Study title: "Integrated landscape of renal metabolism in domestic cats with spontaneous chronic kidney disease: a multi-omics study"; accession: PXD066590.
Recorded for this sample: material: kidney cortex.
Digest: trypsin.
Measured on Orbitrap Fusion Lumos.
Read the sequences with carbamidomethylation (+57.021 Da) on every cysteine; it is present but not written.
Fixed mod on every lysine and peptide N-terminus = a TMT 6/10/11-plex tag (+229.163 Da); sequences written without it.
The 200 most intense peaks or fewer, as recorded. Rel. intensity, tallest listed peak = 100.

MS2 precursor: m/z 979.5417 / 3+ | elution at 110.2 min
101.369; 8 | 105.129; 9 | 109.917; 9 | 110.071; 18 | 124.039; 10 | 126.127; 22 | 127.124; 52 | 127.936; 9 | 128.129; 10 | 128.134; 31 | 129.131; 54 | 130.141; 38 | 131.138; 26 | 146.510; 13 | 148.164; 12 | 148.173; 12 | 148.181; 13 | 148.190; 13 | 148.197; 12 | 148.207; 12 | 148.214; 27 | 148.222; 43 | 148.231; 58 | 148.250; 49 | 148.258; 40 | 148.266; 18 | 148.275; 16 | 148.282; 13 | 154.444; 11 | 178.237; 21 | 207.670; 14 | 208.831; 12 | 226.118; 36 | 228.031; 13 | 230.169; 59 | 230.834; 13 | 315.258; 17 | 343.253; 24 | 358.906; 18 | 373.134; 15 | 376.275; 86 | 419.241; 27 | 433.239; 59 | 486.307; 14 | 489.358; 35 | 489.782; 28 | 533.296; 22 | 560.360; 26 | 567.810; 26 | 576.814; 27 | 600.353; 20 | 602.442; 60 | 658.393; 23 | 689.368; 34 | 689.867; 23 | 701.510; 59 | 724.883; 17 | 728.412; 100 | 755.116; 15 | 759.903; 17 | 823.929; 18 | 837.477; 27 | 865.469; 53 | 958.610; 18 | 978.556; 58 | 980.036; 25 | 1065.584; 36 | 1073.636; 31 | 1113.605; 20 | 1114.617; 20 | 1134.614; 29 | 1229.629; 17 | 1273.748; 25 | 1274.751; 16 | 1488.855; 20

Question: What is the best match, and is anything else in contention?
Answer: LQEQHLSSPQASQSLDQEVLLK (0.99)

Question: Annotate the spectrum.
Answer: 376.275 is y1 | 489.358 is y2 | 602.442 is y3 | 701.510 is y4 | 958.610 is y6 | 1073.636 is y7 | 1273.748 is y9 | 1488.855 is y11 | 343.253 is b1 | 600.353 is b3 | 728.412 is b4 | 865.469 is b5 | 433.239 is b5++ | 489.782 is b6++ | 1065.584 is b7 | 533.296 is b7++ | 576.814 is b8++ | 689.368 is b10++ | 724.883 is b11++ | 1134.614 is b8-H2O | 567.810 is b8-H2O++ | 315.258 is a1 | 837.477 is a5 | 226.118 is internal-PQ | 373.134 is internal-DQE | 110.071 is immonium H | 230.169 is whole tag | 126.127 is tag reporter | 127.124 is tag reporter | 128.129 is tag reporter | 128.134 is tag reporter | 129.131 is tag reporter | 130.141 is tag reporter | 131.138 is tag reporter | 689.867 is b10++ M+1 | 1274.751 is y9 M+1

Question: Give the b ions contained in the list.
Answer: b1, b3, b4, b5, b6, b7, b8, b10 and b11.

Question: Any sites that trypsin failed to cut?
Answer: No missed sites.

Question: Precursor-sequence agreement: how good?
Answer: From the calculated m/z, 979.5413, an error of +0.4 ppm follows.